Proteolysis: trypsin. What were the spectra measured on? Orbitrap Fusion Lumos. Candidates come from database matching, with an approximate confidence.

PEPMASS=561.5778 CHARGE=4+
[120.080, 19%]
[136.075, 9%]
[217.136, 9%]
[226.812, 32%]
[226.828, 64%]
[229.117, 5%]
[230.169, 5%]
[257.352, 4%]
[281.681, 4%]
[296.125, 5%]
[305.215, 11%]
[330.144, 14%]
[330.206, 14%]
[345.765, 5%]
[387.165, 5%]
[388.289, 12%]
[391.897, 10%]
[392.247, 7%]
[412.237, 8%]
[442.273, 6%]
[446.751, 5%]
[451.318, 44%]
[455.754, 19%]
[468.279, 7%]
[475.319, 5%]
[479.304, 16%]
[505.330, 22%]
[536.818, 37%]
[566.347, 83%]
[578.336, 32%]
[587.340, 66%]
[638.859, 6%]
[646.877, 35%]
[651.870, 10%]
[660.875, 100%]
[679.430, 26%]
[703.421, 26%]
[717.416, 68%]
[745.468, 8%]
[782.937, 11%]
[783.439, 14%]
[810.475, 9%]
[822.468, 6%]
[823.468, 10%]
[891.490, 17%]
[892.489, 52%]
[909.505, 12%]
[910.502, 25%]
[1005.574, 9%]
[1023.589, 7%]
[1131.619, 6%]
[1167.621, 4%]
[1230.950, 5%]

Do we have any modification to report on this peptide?
Yes. Present: a TMTpro tag on the N-terminus, a TMTpro tag on K3 and a TMTpro tag on K11.

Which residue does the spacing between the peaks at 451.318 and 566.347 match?
The gap amounts to 115.029; the matching residue is aspartate (D) at residue mass 115.027.

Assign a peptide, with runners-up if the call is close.
[TMTpro]-YGK[TMTpro]DTFLMIDK[TMTpro]
Confidence: 99%
Alternative assignments: none

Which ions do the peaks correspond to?
b6++ 660.875, y2+ 566.347, b7++ 717.416, b5++ 587.340, y1+ 451.318, b4++ 536.818, b5-H2O++ 578.336, y3+ 679.430, imm. F 120.080, b3++ 479.304, b8++ isotope 783.439, intact tag 305.215, b8++ 782.937, b6-H2O++ 651.870, imm. Y 136.075, y4+ 810.475, b1+ 468.279, int. ID 229.117

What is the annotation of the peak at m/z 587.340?
Peak m/z 587.340 -> b5++: the first 5 residues (YGKDT), charge 2+.

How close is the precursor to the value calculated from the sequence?
Using the theoretical m/z of 561.5786, one obtains an error of -1.4 ppm.

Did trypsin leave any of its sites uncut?
The missed-cleavage count is 1, with no cut after K3.

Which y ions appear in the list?
y1, y2, y3 and y4.